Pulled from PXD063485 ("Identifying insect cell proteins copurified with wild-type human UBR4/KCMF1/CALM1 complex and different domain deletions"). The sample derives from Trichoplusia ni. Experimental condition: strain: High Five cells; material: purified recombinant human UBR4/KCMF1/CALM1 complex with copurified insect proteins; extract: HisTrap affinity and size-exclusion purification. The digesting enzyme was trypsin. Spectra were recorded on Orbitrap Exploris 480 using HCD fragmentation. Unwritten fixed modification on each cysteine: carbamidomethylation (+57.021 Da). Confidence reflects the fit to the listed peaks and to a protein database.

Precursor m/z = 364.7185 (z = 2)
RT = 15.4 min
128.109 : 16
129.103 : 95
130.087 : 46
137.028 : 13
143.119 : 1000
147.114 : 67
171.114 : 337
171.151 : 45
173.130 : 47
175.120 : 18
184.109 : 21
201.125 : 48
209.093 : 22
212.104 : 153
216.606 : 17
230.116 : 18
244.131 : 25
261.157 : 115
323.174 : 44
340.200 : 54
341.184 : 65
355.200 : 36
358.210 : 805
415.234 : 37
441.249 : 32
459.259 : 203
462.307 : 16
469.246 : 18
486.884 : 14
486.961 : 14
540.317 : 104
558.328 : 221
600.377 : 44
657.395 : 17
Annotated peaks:
- y1 +K, 147.114
- y2 +N, 261.157
- y3 +P, 358.210
- y4 +T, 459.259
- y5 +V, 558.328
- y6 +V, 657.395
- b2 +AV, 171.114
- y1-H2O, 129.103
- y1-NH3, 130.087
- y2-NH3, 244.131
- y3-H2O, 340.200
- y3-NH3, 341.184
- y4-H2O, 441.249
- y5-H2O, 540.317
- a2, 143.119
- internal-VT-CO, 173.130
- internal-PN-CO, 184.109
- internal-VT, 201.125
- internal-PN, 212.104
Proposed peptide: AVVTPNK
Certainty: 0.99
PTMs: none
Precursor mass error: -0.5 ppm
Bond coverage: 6 of 6
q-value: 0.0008
Order not fixed by the main ion series: none